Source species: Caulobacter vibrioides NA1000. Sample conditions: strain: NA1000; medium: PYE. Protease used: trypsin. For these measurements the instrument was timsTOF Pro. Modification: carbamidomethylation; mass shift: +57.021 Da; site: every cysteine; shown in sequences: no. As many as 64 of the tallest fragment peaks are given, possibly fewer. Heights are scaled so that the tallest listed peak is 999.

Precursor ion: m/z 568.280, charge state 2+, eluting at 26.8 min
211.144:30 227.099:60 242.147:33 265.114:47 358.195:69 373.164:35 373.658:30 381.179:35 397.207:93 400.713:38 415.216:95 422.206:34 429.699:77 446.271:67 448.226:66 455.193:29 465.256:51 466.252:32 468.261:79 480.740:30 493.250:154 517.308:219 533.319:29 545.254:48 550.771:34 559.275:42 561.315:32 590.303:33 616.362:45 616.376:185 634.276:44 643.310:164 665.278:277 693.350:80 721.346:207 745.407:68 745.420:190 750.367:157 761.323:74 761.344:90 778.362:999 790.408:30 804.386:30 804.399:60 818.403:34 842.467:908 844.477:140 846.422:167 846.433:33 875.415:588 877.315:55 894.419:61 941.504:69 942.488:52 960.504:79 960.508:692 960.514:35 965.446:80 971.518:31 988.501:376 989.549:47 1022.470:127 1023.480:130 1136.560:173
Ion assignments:
- 358.195: y3
- 415.216: y4
- 643.310: y6
- 894.419: y8
- 965.446: y9
- 1022.470: y10
- 242.147: b3
- 493.250: b5
- 590.303: b6
- 721.346: b7
- 778.362: b8
- 875.415: b9
- 988.501: b10
- 397.207: y4-H2O
- 761.344: b8-NH3
- 429.699: b9-NH3²⁺
- 465.256: a5
- 693.350: a7
- 750.367: a8
- 960.504: a10
- 559.275: precursor-H2O²⁺
- 211.144: internal PL
- 1023.480: y10 iso1
Best match: LGANHPMGPLE
Probability correct: 99%
Other possibilities: n/a
Monoisotopic mass: 1134.5492 Da
Share of listed intensity explained: 47%
Backbone bonds with an ion: 9 of 10
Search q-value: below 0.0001
Source protein: 3-hydroxybutyryl-CoA dehydrogenase (CCNA_00752, A0A0H3C7Q1)
Residues: 221-231
Precursor neutral mass: 1134.545 Da
Termini: one end was not made by the enzyme
Order not shown by the fragments: N4-H5